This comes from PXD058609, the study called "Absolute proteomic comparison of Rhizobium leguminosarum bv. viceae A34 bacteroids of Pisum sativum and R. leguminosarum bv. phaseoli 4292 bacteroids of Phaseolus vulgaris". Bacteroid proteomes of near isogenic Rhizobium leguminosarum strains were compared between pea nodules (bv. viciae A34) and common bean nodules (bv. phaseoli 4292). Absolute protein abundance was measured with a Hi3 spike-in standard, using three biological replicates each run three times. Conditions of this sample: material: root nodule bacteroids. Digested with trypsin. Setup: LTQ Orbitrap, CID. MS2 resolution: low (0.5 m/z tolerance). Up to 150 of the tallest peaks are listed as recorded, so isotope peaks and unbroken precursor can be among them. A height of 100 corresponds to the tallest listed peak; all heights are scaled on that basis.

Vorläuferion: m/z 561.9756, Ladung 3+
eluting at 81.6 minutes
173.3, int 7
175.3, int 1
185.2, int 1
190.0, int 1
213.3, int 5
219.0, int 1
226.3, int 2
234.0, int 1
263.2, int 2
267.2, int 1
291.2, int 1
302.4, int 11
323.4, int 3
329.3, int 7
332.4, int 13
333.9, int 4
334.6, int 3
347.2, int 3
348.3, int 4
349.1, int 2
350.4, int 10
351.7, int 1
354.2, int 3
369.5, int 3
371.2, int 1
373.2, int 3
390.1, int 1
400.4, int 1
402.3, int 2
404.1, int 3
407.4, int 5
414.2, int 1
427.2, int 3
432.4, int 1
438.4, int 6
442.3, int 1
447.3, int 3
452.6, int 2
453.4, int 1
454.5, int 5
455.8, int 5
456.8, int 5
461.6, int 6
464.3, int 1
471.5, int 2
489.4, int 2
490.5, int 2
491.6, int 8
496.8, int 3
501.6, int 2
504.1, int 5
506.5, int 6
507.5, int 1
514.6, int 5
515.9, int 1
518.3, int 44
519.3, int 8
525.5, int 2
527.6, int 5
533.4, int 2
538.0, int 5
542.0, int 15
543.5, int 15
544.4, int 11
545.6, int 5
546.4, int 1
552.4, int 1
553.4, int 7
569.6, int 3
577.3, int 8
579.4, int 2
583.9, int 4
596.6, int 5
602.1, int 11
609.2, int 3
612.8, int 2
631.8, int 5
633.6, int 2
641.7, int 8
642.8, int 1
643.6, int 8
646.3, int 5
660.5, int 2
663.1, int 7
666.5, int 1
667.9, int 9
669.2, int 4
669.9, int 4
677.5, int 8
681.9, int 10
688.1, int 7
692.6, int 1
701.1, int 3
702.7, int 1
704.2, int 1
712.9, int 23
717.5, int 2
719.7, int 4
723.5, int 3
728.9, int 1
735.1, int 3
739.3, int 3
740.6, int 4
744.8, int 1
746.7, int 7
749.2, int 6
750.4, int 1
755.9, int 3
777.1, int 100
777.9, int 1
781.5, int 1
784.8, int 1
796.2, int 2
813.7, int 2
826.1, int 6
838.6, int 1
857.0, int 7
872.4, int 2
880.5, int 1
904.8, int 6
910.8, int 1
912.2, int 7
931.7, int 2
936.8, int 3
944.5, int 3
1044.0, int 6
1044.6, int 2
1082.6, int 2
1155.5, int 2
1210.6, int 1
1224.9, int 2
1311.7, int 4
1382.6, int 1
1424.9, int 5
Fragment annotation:
602.1 → y6
407.4 → b8^2+
506.5 → b10^2+
1082.6 → b11
542.0 → b11^2+
577.3 → b12^2+
677.5 → b14^2+
712.9 → b15^2+
777.1 → b16^2+
518.3 → b16^3+
First choice: HFGITADAVVAAAEAKL
Posterior probability: 95%
Monoisotopic mass: 1682.8992 Da; Matched intensity: 34%; Bonds covered: 7 of 16; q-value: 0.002; Residues whose order the peaks leave open: H1-A8, A13-E14